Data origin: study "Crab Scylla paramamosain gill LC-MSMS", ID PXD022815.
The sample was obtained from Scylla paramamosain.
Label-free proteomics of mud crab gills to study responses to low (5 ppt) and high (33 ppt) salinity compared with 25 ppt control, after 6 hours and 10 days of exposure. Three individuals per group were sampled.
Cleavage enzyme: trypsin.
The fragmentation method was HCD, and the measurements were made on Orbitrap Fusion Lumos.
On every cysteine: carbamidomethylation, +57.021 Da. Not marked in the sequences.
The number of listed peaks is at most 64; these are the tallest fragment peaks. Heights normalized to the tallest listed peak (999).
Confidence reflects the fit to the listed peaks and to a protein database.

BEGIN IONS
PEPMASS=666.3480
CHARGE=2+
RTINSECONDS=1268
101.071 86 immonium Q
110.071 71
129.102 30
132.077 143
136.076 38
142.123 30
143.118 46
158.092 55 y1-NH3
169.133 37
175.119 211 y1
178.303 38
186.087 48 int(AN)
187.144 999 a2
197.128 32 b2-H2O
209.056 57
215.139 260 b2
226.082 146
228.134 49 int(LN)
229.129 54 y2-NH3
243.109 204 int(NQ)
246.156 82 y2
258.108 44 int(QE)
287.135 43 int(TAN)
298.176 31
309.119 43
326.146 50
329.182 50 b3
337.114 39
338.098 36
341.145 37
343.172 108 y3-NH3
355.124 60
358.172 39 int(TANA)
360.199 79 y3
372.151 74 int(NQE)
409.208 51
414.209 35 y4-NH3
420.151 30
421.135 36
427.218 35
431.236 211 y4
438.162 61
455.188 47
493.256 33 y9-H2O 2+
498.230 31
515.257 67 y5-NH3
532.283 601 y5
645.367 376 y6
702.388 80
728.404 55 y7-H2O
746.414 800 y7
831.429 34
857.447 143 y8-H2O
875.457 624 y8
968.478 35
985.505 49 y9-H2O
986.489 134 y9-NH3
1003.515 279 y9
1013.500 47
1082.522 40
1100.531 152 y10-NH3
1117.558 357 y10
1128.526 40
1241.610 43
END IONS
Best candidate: TLNQETITANAR
Confidence in the match: almost certain, 99%
Modifications: none; Chemical formula: C54H94N18O21; Precursor mass error: -2.0 ppm; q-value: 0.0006; From protein: Glucosamine-6-phosphate isomerase (O3P69_013389, A0AAW0TZY7); Location: 225-236; Species: Scylla paramamosain; Measured neutral mass: 1330.681 Da